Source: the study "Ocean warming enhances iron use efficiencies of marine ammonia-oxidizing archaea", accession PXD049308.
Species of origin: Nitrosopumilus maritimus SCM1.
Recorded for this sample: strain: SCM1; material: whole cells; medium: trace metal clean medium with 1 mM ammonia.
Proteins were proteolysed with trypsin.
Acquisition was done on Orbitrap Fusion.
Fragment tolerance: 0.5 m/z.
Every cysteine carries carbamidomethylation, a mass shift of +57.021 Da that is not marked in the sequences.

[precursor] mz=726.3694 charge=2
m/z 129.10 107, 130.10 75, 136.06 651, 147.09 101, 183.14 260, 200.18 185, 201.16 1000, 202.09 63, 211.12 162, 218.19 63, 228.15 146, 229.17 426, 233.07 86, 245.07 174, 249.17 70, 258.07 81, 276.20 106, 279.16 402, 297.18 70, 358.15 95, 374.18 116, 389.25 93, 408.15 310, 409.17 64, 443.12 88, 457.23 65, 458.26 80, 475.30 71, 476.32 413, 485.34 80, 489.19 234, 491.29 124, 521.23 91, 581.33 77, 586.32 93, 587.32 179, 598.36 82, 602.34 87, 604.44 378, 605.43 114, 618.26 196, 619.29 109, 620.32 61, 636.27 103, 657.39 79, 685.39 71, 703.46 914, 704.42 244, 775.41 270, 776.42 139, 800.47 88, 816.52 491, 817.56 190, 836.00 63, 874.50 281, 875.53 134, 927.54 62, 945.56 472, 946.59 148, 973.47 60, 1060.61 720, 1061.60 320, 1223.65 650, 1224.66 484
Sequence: EVYDEIVQSLEK
Reliability: 0.99
Not ruled out: none
Calculated monoisotopic mass: 1450.7191 Da
Intensity explained: 69%
Cleavages seen: 10 of 11
Protein match: Glutamyl-tRNA reductase (hemA, A9A333)
Organism: Nitrosopumilus maritimus
Residues whose order the peaks leave open: E1-V2
Marked peaks: 147.09: y1 +K, 276.20: y2 +E, 389.25: y3 +L, 476.32: y4 +S, 604.44: y5 +Q, 703.46: y6 +V, 816.52: y7 +I, 945.56: y8 +E, 1060.61: y9 +D, 1223.65: y10 +Y, 229.17: b2 +EV, 636.27: b5 +YDE, 129.10: y1-H2O, 458.26: y4-H2O, 586.32: y5-H2O, 587.32: y5-NH3, 685.39: y6-H2O, 927.54: y8-H2O, 211.12: b2-H2O, 374.18: b3-H2O, 489.19: b4-H2O, 618.26: b5-H2O, 201.16: a2, 136.06: imm. Y, 605.43: y5 M+1, 704.42: y6 M+1, 817.56: y7 M+1, 946.59: y8 M+1, 1061.60: y9 M+1, 1224.66: y10 M+1